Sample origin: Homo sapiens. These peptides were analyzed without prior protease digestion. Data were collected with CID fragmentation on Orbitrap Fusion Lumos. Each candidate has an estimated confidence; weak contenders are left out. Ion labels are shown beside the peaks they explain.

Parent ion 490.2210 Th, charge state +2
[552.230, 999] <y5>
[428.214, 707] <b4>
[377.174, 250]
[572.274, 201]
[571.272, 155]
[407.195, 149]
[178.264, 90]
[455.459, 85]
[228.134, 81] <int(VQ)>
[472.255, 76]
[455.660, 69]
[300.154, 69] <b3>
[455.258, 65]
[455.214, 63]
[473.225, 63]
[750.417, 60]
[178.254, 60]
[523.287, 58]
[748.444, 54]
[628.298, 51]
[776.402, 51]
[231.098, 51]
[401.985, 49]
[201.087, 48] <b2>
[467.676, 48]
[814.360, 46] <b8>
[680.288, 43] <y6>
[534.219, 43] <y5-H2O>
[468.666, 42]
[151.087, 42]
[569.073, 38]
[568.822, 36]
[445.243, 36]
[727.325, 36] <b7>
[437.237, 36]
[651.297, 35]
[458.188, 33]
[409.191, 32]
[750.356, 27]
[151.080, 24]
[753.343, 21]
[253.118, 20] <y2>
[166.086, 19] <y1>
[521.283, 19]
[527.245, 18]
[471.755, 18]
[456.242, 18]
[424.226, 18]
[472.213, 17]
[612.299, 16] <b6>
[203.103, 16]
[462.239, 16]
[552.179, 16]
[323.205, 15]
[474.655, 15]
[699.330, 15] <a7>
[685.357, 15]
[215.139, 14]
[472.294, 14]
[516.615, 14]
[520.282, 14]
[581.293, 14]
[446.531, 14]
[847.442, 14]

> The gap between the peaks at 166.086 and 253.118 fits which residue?
The separation is 87.032, consistent with serine (S) at residue mass 87.032.

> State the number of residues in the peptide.
The peptide has 9 residues.

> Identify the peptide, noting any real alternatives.
AEVQPSDSF [confident, 99%]

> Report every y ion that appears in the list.
y1, y2, y5 and y6.

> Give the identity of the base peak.
The ion y5 gives the peak at m/z 552.230; it corresponds to the last 5 residues (PSDSF), charge 1+.